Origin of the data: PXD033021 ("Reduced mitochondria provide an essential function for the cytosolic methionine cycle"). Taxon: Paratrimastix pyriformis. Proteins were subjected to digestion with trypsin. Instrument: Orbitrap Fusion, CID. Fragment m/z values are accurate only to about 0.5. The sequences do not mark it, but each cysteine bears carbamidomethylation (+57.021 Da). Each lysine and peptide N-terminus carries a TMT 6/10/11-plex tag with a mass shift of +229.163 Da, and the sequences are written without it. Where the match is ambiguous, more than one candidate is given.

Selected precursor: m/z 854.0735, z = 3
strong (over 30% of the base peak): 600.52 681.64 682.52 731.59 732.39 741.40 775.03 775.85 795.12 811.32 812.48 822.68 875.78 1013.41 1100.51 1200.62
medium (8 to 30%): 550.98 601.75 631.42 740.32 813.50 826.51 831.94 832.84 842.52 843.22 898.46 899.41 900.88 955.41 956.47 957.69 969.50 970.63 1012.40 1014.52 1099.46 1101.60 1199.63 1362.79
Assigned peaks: 811.32 (y7+), 898.46 (y8+ +S), 955.41 (y9+ +G), 1012.40 (y10+ +G), 1099.46 (y11+ +S), 681.64 (y13++ +YV), 969.50 (b6+), 1100.51 (b7+ +M), 1199.63 (b8+ +V), 1362.79 (b9+ +Y), 731.59 (b10++ +V), 775.03 (b11++ +S), 831.94 (b13++ +GG), 875.78 (b14++ +S), 956.47 (y9+ isotope), 1101.60 (b7+ isotope)
Peptide: VNTDYFMVYVSGGSPSSYAMR (very strong)
Modified residues: only the fixed ones
Theoretical neutral mass: 2559.1977 Da
Intensity explained: 39%
From protein: DJ-1/PfpI domain-containing protein (PAPYR_1665, A0ABQ8UU51)
Protein positions: 110-130
Protein's organism: Paratrimastix pyriformis
Observed mass: 2559.199 Da
Residues whose order the peaks leave open: V1-F6, P15-R21